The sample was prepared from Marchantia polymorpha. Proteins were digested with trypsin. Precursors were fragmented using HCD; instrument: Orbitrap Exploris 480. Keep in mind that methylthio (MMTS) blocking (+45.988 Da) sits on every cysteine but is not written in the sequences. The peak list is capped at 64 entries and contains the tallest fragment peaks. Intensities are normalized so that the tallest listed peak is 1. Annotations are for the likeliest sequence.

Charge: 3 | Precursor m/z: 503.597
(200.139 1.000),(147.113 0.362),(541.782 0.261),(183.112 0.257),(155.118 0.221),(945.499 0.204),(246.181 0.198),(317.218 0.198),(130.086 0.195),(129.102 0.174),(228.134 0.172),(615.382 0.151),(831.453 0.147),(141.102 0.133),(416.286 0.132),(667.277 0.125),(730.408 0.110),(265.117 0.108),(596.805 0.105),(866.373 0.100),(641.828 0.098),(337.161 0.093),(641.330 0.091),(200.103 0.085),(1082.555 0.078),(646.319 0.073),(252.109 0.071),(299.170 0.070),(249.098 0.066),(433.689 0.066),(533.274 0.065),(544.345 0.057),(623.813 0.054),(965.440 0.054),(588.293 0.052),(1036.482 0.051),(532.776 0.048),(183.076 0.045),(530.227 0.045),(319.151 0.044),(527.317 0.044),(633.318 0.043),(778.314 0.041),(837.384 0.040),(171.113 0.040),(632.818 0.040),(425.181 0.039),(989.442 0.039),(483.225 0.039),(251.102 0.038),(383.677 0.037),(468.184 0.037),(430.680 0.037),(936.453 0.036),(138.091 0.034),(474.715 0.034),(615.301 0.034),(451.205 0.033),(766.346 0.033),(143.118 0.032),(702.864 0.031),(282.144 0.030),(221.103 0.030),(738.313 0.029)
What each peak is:
147.11	y1
246.18	y2
317.22	y3
416.29	y4
544.35	y5
615.38	y6
730.41	y7
831.45	y8
945.50	y9
1082.56	y10
541.78	y10^2+
641.33	y12^2+
228.13	b2
299.17	b3
965.44	b9
483.23	b9^2+
129.10	y1-H2O
130.09	y1-NH3
527.32	y5-NH3
532.78	y10-H2O^2+
533.27	y10-NH3^2+
596.81	y11-H2O^2+
632.82	y12-NH3^2+
282.14	b3-NH3
474.72	b9-NH3^2+
200.14	a2
143.12	int VA-CO
171.11	int VA
200.10	int AQ
252.11	int HN
337.16	int AQH
451.21	int AQHN
468.18	int HNTD
633.32	y12-NH3^2+ isotope
641.83	y12^2+ isotope
First choice: NLAQHNTDAQVAVK
Posterior probability: 99%
Competing matches: none close
Elemental formula: C63H105N21O22 | Calculated monoisotopic mass: 1507.7743 Da | Intensity explained: 70% | Bond coverage: 12 of 13 | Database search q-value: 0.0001 | Observed mass: 1507.769 Da